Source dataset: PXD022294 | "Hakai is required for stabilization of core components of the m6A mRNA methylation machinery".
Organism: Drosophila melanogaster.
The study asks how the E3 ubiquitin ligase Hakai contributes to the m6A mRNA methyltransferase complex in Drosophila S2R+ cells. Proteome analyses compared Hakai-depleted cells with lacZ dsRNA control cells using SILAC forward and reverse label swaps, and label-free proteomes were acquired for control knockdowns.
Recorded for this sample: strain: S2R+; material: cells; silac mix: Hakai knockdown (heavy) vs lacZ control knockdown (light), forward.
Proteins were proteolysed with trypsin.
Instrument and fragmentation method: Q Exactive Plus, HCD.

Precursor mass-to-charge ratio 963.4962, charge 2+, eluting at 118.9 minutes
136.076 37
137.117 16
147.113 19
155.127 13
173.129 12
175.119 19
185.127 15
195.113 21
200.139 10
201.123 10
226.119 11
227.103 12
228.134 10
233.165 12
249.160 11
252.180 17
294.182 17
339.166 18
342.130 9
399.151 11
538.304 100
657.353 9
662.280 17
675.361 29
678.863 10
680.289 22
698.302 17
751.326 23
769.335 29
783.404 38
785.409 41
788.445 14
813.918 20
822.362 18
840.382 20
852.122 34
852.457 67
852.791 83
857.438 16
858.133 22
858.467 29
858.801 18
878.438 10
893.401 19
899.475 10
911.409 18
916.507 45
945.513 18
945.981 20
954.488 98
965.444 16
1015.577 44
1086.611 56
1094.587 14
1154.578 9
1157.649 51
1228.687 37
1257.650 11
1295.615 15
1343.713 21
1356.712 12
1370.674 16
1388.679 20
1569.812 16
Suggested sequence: (+42.01)-LGSGPEDAAAVQIHPFFK
Confidence: tentative
Observed mass: 1924.978 Da
Peak labels: 147.113 [y1 +K]; 294.182 [y2 +F]; 538.304 [y4 +PF]; 675.361 [y5 +H]; 788.445 [y6 +I]; 916.507 [y7 +Q]; 1015.577 [y8 +V]; 1086.611 [y9 +A]; 1157.649 [y10 +A]; 1228.687 [y11 +A]; 1343.713 [y12 +D]; 1569.812 [y14 +PE]; 785.409 [y14++]; 813.918 [y15++ +G]; 857.438 [y16++ +S]; 698.302 [b7]; 769.335 [b8 +A]; 840.382 [b9 +A]; 911.409 [b10 +A]; 1388.679 [b14]; 899.475 [y7-NH3]; 195.113 [b2-H2O]; 339.166 [b4-H2O]; 680.289 [b7-H2O]; 751.326 [b8-H2O]; 822.362 [b9-H2O]; 893.401 [b10-H2O]; 1370.674 [b14-H2O]; 185.127 [a2]; 954.488 [parent-H2O++]; 200.139 [internal-VQ-CO]; 227.103 [internal-PE]; 228.134 [internal-VQ]; 342.130 [internal-PED]; 399.151 [internal-GPED]